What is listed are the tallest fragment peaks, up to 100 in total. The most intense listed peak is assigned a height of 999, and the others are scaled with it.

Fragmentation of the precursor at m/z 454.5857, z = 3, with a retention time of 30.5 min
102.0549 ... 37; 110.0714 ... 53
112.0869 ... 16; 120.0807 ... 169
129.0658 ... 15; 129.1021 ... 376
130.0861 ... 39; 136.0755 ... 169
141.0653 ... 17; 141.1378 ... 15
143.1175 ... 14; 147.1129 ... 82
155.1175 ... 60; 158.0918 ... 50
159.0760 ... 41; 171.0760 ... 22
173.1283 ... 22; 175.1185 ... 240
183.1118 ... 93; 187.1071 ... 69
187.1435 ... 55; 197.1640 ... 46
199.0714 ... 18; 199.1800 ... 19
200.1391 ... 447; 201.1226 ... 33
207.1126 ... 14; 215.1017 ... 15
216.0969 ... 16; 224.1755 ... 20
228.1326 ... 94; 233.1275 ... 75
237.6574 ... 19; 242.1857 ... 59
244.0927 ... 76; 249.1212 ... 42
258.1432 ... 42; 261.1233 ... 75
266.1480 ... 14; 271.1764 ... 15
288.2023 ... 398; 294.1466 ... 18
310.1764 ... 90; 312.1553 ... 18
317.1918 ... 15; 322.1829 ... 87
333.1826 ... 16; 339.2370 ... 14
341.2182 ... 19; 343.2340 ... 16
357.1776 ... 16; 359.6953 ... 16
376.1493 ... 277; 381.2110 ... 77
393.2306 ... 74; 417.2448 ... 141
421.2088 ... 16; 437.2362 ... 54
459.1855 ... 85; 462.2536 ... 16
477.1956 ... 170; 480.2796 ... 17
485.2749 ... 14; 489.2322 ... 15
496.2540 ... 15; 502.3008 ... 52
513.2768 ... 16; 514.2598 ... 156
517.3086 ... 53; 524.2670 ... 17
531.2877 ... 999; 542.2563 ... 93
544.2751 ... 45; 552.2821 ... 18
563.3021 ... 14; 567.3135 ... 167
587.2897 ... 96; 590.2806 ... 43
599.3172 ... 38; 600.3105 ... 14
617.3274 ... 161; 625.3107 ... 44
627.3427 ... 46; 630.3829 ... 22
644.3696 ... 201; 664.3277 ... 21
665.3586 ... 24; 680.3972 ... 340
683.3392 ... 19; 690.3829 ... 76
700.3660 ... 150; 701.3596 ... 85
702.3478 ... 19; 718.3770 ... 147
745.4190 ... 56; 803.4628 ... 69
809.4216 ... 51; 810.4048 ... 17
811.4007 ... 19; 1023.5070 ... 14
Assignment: KLPYDTLNEIR
Chance of being right: 99%
Formula: C61H100N16O19; Monoisotopic mass: 1360.7351 Da; Mass error: +0.2 ppm; Explained intensity: 59%; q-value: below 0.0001; Measured neutral mass: 1360.735 Da; Residues whose order the peaks leave open: K1-L2
Identified fragments:
m/z 102.0549: imm E
m/z 112.0869: imm R-NH3
m/z 136.0755: imm Y
m/z 158.0918: y1-NH3
m/z 175.1185: y1
m/z 200.1391: int(LN-CO)
m/z 216.0969: int(NE-CO)
m/z 224.1755: b2-H2O
m/z 228.1326: int(LN)
m/z 233.1275: int(PY-CO)
m/z 242.1857: b2
m/z 244.0927: int(NE)
m/z 261.1233: int(PY)
m/z 266.1480: y4++
m/z 271.1764: y2-NH3
m/z 288.2023: y2
m/z 339.2370: b3
m/z 357.1776: int(LNE)
m/z 359.6953: b6++
m/z 376.1493: int(PYD)
m/z 417.2448: y3
m/z 477.1956: int(PYDT)
m/z 485.2749: b4-NH3
m/z 489.2322: int(LPYD)
m/z 502.3008: b4
m/z 513.2768: y4-H2O
m/z 514.2598: y4-NH3
m/z 531.2877: y4
m/z 590.2806: int(PYDTL)
m/z 599.3172: b5-H2O
m/z 617.3274: b5
m/z 627.3427: y5-NH3
m/z 644.3696: y5
m/z 690.3829: a6
m/z 700.3660: b6-H2O
m/z 718.3770: b6
m/z 745.4190: y6
m/z 1023.5070: y8

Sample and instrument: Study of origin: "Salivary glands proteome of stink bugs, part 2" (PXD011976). Species: Nezara viridula. Conditions of this sample: material: salivary glands; sex and stage: mature female; extract: soluble protein extract, trypsin digest. Digest: trypsin. Spectrometer: Q Exactive Plus.